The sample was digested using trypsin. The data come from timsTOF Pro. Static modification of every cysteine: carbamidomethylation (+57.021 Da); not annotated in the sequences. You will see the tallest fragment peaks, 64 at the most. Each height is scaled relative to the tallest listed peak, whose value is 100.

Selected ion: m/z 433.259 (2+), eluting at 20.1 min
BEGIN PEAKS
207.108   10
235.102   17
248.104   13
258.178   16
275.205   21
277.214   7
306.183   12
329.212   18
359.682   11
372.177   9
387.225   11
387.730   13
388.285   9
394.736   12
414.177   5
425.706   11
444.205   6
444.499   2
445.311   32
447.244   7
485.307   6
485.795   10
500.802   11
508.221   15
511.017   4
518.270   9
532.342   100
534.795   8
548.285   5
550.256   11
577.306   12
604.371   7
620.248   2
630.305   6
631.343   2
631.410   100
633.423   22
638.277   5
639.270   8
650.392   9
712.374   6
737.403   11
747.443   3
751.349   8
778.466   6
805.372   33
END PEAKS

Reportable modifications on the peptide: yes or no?
No, there is none to report.

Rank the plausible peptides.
{"SFVSGLKK": 0.99}

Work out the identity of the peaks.
207.108 is a2 | 258.178 is y2-NH3 | 275.205 is y2 | 306.183 is a3 | 388.285 is y3 | 445.311 is y4 | 532.342 is y5 | 631.410 is y6

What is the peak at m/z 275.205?
m/z 275.205 is identified as y2, representing the last 2 residues (KK), charge 1+.

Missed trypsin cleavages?
1 (after K7).